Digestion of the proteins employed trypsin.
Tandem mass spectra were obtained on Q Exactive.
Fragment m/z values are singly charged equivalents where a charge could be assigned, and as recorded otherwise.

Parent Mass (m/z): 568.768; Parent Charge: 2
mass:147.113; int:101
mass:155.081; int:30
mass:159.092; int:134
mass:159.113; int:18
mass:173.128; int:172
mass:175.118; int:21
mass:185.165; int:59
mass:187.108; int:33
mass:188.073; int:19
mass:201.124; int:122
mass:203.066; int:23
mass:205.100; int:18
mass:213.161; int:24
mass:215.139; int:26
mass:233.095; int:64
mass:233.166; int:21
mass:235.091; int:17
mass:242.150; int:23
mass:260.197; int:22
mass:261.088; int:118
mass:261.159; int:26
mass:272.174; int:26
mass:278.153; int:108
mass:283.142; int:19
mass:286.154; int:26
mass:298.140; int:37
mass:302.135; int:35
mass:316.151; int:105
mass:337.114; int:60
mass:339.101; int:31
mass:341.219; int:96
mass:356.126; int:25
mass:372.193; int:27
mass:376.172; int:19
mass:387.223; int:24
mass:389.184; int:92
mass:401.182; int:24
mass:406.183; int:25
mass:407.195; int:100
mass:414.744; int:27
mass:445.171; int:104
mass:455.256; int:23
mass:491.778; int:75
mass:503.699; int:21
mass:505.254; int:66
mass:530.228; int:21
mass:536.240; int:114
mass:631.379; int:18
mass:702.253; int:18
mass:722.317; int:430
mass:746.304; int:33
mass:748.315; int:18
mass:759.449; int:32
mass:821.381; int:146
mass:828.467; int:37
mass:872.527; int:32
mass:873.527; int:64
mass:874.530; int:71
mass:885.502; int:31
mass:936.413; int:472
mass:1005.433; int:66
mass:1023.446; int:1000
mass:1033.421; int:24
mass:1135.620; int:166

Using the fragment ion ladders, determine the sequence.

The precursor at m/z 568.768 with charge 2+ has a neutral mass of 1135.521 Da.

y series, C-terminal residue first, counted from water plus a proton (19.018):
y1 147.113: +128.095 = K
y2 278.153: +131.040 = M
y3 407.195: +129.042 = E
y4 536.240: +129.045 = E
y5 722.317: +186.077 = W
y6 821.381: +99.064 = V
y7 936.413: +115.032 = D
y8 1023.446: +87.033 = S
Spacing between the final y ion and MH+: 113.08 = L/I

From a start of one proton (1.007), the b ions read from the N-terminal end:
b2 201.124: +200.117 = a gap (could be L/I + S, or T + V, in either order)
b3 316.151: +115.027 = D

The matching sequence is ISDVWEEMK, which has a calculated mass of 1135.522 Da. Note that the steps do not separate L from I.

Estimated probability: 99%
Marked peaks:
mz,ion
147.113,y1
278.153,y2
407.195,y3
536.240,y4
722.317,y5
821.381,y6
936.413,y7
1023.446,y8
201.124,b2
316.151,b3
389.184,y3-H2O
1005.433,y8-H2O
298.140,b3-H2O
173.128,a2
203.066,SD internal
286.154,VW internal
302.135,SDV internal
401.182,DVW internal
445.171,WEE internal
530.228,DVWE internal
159.092,imm. W